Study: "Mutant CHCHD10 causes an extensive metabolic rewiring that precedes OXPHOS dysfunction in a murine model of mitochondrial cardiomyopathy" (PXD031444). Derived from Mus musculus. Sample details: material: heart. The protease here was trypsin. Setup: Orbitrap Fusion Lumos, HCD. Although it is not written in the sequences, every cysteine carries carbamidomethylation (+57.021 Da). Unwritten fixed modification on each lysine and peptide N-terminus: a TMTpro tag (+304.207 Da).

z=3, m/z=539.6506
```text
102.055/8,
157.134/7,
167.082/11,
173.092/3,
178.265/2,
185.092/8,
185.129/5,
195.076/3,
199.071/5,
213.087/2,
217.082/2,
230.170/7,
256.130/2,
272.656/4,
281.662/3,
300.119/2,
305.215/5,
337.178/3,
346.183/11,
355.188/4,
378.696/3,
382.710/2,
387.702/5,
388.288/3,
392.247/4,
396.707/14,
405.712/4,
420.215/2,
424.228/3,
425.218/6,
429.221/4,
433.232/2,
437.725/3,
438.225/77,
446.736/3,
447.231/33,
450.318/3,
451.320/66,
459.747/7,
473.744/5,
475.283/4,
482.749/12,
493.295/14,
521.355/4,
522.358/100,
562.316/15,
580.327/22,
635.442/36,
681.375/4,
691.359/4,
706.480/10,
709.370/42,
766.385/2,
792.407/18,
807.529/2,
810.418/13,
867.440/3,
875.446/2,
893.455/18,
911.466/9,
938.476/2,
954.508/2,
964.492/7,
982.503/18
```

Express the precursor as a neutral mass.
With 1.00728 as the proton mass, (m/z − 1.00728) × 3 = 1615.930 Da.

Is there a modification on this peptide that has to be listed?
No.

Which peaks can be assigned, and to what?
102.055 → imm E
157.134 → internal-AL-CO
173.092 → internal-TA
185.129 → internal-AL
199.071 → internal-SE-H2O
217.082 → internal-SE
305.215 → intact tag
392.247 → b(1)
451.320 → y(1)
475.283 → b(2)-H2O
493.295 → b(2)
522.358 → y(2)
562.316 → b(3)-H2O
580.327 → b(3)
635.442 → y(3)
681.375 → a(4)
691.359 → b(4)-H2O
706.480 → y(4)
709.370 → b(4)
792.407 → b(5)-H2O
807.529 → y(5)
810.418 → b(5)
893.455 → b(6)-H2O
911.466 → b(6)
954.508 → a(7)
964.492 → b(7)-H2O
982.503 → b(7)

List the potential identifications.
STSETTALAK (near certain)